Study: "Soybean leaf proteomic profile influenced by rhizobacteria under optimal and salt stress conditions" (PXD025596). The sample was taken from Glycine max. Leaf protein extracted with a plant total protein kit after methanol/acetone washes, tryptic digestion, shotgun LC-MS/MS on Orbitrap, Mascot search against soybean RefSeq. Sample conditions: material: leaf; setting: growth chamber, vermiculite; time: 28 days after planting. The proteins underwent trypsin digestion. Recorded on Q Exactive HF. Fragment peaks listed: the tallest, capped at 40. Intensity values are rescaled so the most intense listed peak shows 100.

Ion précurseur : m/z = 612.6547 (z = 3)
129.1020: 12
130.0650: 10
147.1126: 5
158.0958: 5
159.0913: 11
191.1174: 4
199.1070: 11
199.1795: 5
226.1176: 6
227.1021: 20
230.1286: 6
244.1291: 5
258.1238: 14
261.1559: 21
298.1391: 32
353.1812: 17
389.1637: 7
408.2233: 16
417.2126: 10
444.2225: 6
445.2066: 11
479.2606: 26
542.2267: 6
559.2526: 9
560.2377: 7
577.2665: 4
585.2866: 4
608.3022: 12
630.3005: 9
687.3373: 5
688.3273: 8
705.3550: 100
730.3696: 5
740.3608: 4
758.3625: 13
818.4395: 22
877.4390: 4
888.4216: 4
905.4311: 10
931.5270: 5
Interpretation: WAMLGAAGFIIPEAFNK
Confidence: very high, 99%
Molecular formula: C88H130N20O21S | Precursor mass error: -0.9 ppm | Cleavages seen: 12 of 16 | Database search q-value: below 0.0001
Annotation: y1-H2O = 129.1020 | y1 = 147.1126 | immonium W = 159.0913 | int PE-CO = 199.1070 | int PE = 227.1021 | a2 = 230.1286 | y2-NH3 = 244.1291 | b2 = 258.1238 | y2 = 261.1559 | int PEA = 298.1391 | y6²⁺ = 353.1812 | b3 = 389.1637 | y3 = 408.2233 | int PEAF = 445.2066 | y4 = 479.2606 | int PEAFN = 559.2526 | y5 = 608.3022 | b6 = 630.3005 | y6-NH3 = 688.3273 | y6 = 705.3550 | a8 = 730.3696 | b8-H2O = 740.3608 | b8 = 758.3625 | y7 = 818.4395 | a9 = 877.4390 | b9 = 905.4311 | y8 = 931.5270